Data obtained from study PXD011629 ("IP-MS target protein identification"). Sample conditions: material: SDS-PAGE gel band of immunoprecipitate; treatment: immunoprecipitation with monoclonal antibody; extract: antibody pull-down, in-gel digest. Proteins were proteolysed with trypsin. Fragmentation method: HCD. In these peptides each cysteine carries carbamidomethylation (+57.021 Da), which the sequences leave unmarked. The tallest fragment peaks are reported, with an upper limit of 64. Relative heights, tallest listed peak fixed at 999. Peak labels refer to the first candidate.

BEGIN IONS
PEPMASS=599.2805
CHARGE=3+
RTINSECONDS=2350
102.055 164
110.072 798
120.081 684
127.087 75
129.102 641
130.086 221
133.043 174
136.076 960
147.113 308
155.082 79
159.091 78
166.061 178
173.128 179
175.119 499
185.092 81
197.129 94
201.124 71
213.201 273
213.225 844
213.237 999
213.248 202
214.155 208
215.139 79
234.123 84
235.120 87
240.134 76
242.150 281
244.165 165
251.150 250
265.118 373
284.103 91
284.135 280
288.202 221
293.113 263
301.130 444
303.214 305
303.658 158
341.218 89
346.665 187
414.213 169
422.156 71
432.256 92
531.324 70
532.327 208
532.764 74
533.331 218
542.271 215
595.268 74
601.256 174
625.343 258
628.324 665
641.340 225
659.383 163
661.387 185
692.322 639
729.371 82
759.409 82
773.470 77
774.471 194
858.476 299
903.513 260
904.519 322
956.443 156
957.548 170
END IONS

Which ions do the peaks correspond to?
175.119 = y1 +R; 288.202 = y2 +L; 595.268 = y4 +CM[Oxidation]; 692.322 = y5 +P; 346.665 = y5 2+; 301.130 = b2 +YH; 414.213 = b3 +I; 542.271 = b4 +Q; 641.340 = b5 +V; 628.324 = y5-CH4SO; 729.371 = y6-CH4SO; 341.218 = internal-IQV; 110.072 = H immonium; 133.043 = C(cam) immonium; 136.076 = Y immonium

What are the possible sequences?
YHIQVCTTTPCM[Oxidation]LR
Confidence: 0.99
Also possible: none found

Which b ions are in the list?
b2, b3, b4 and b5.